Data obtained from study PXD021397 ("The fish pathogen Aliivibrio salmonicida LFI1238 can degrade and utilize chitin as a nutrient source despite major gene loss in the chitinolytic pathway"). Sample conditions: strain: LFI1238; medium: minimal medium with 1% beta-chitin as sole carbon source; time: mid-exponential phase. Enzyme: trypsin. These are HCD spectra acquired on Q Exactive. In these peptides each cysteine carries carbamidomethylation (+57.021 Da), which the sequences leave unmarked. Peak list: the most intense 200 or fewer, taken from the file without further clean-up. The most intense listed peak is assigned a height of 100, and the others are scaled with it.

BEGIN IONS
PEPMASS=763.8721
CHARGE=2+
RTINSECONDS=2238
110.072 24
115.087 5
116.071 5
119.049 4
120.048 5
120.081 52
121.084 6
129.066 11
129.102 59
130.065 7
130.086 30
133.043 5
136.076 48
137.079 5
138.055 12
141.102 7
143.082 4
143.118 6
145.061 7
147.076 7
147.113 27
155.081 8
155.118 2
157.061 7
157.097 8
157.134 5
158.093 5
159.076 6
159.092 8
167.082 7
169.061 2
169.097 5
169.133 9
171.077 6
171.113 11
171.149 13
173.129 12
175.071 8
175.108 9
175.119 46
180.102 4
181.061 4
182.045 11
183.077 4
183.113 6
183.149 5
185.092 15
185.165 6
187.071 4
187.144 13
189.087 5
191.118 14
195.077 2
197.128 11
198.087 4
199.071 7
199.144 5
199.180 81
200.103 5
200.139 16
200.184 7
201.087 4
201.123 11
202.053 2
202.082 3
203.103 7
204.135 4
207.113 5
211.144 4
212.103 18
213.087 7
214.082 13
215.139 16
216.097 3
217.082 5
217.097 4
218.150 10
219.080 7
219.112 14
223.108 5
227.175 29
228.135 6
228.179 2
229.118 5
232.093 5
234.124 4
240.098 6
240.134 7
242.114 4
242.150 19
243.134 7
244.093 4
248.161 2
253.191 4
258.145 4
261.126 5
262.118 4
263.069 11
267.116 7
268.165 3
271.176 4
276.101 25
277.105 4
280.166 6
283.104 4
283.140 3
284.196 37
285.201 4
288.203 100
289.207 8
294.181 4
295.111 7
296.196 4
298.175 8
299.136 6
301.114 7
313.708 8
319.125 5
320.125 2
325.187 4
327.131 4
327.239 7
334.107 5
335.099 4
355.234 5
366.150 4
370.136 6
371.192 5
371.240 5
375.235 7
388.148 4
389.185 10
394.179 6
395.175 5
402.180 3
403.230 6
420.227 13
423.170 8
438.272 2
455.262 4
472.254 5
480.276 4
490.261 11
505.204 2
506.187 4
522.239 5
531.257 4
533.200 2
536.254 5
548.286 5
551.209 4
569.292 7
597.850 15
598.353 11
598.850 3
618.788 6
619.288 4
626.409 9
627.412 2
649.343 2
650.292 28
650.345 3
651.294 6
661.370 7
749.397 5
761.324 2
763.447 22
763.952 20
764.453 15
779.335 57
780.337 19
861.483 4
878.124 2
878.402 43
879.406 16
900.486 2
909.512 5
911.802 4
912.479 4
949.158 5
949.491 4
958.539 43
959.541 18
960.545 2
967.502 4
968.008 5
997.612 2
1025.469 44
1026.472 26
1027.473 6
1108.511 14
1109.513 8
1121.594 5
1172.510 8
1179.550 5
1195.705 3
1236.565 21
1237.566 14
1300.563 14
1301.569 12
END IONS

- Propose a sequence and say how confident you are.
  ILGAM(ox)FVECSDIR - 0.99

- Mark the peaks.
  120.081 [immonium F], 121.084 [immonium F 13C], 133.043 [immonium C(cam)], 158.093 [y1-NH3], 175.119 [y1], 199.180 [a2], 200.184 [a2 13C], 227.175 [b2], 228.179 [b2 13C], 242.150 [internal LGA], 271.176 [y2-NH3], 276.101 [internal GAM(ox)], 277.105 [internal GAM(ox) 13C], 284.196 [b3], 285.201 [b3 13C], 288.203 [y2], 289.207 [y2 13C], 327.239 [a4], 355.234 [b4], 366.150 [internal AM(ox)F], 389.185 [internal LGAM(ox)], 394.179 [internal M(ox)FV], 403.230 [y3], 423.170 [internal GAM(ox)F], 438.272 [b5-CH4SO], 472.254 [y4-H2O], 490.261 [y4], 649.343 [b6], 650.292 [y5], 651.294 [y5 13C], 761.324 [y6-H2O], 779.335 [y6], 780.337 [y6 13C], 878.402 [y7], 879.406 [y7 13C], 1025.469 [y8], 1026.472 [y8 13C], 1027.473 [y8 13C2], 1108.511 [y9-CH4SO], 1109.513 [y9-CH4SO 13C], 1172.510 [y9], 1179.550 [y10-CH4SO], 1236.565 [y11-CH4SO], 1237.566 [y11-CH4SO 13C], 1300.563 [y11], 1301.569 [y11 13C]

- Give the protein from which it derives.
  Inositol-1-monophosphatase (suhB, B6EGX2), residues 188 to 200.

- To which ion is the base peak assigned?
  The ion at m/z 288.203 is y2, corresponding to the last 2 residues (IR), charge 1+.